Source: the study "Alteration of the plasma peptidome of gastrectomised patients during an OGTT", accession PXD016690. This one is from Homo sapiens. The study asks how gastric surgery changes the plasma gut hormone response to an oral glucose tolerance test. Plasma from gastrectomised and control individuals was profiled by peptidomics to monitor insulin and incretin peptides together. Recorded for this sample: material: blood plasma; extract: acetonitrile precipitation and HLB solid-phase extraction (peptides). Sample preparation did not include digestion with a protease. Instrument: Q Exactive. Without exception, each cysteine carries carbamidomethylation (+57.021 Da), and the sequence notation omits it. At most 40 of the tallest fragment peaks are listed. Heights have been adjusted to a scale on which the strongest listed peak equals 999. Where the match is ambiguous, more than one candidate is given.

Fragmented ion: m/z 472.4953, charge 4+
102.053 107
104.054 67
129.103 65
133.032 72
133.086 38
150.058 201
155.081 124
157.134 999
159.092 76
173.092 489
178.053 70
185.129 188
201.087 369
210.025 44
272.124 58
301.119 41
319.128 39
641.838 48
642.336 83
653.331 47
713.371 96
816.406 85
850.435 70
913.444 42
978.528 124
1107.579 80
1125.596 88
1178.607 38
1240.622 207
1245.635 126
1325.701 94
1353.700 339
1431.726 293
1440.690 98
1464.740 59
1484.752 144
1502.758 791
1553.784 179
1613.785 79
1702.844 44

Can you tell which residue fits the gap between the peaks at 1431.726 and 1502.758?
The residue mass of alanine (A) is 71.037, which matches the gap of 71.032.

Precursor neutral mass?
A neutral mass of 1885.952 Da follows from (m/z − 1.00728) × 4.

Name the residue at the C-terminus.
It is methionine (M).

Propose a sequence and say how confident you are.
AIAEAWARLDHKFDLM, 99%

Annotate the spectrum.
150.058 y1, 653.331 y5, 1245.635 y10, 1431.726 y11, 1502.758 y12, 816.406 y13++, 1702.844 y14, 185.129 b2, 713.371 b7, 1484.752 y12-H2O, 1613.785 y13-H2O, 157.134 a2, 173.092 internal AE-CO, 201.087 internal AE, 272.124 internal AEA, 104.054 immonium M, 159.092 immonium W

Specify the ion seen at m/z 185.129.
Assignment for m/z 185.129: b2, i.e. the first 2 residues (AI), charge 1+.

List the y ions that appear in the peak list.
y1, y5, y10, y11, y12, y13 and y14.

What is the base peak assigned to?
The peak at m/z 157.134 is a2: the first 2 residues (AI), charge 1+, minus CO.

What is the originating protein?
Tubulin alpha-1A chain (TUBA1A, Q71U36), residues 383 to 398; the same sequence is also encoded elsewhere (other genes: 4).